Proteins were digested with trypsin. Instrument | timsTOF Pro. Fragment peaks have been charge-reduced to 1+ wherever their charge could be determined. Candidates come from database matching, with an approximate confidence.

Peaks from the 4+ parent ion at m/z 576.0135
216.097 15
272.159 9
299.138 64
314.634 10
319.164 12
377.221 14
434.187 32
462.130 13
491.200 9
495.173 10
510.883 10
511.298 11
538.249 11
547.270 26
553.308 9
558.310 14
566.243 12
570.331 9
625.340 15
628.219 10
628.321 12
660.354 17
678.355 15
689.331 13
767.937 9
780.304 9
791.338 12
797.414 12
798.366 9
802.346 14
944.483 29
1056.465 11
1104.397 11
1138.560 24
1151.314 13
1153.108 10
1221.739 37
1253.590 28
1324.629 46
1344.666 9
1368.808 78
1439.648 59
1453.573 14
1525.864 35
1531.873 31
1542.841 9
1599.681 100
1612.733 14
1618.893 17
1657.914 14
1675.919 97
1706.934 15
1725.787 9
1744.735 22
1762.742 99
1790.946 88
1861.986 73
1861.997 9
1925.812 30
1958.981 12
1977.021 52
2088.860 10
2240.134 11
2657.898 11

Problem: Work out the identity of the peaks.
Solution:
* 319.164 = y3
* 434.187 = y4
* 547.270 = y5
* 660.354 = y6
* 797.414 = y7
* 944.483 = y8
* 1138.560 = y10
* 1253.590 = y11
* 1324.629 = y12
* 1439.648 = y13
* 1599.681 = y14
* 1762.742 = y15
* 1925.812 = y16
* 2088.860 = y17
* 791.338 = y14-H2O^2
* 1744.735 = y15-H2O
* 462.130 = internal-C[Carbamidomethyl]DAD
* 511.298 = internal-FHLI

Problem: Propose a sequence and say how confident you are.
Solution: IVYYYC[Carbamidomethyl]DADGHFHLIDGDK (firm)

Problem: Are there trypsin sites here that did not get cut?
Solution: It has none.

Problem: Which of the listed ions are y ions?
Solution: y3, y4, y5, y6, y7, y8, y10, y11, y12, y13, y14, y15, y16 and y17.